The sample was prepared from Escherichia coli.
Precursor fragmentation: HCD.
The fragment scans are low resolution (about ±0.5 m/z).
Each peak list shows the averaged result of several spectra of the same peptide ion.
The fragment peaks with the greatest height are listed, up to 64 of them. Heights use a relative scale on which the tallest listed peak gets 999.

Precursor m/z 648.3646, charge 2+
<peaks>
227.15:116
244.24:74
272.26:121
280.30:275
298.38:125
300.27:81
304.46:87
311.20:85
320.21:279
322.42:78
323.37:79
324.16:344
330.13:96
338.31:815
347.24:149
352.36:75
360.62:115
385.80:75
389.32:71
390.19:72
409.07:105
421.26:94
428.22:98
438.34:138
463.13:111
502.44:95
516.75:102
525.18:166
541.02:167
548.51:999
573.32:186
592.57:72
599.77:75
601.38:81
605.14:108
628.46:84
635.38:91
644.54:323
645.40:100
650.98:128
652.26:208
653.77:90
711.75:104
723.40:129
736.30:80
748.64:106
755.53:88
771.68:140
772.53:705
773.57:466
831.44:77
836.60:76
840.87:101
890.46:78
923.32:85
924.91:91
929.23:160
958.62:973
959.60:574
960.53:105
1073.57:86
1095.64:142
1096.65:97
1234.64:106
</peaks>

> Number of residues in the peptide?
Number of residues: 11.

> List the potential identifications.
1. SLHWQALLTAR, 0.99

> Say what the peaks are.
320.21 (b3-H2O+), 338.31 (b3+), 347.24 (y3+), 548.51 (y9++), 573.32 (y5+), 605.14 (y10++), 635.38 (b5-NH3+), 644.54 (y6+), 645.40 (y6+ iso1), 652.26 (b5+), 723.40 (b6+), 755.53 (y7-NH3+), 772.53 (y7+), 836.60 (b7+), 958.62 (y8+), 959.60 (y8+ iso1), 1095.64 (y9+), 1096.65 (y9+ iso1)

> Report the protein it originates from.
Omega-amidase YafV (yafV, Q47679), residues 170 to 180.

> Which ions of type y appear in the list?
y3, y5, y6, y7, y8, y9 and y10.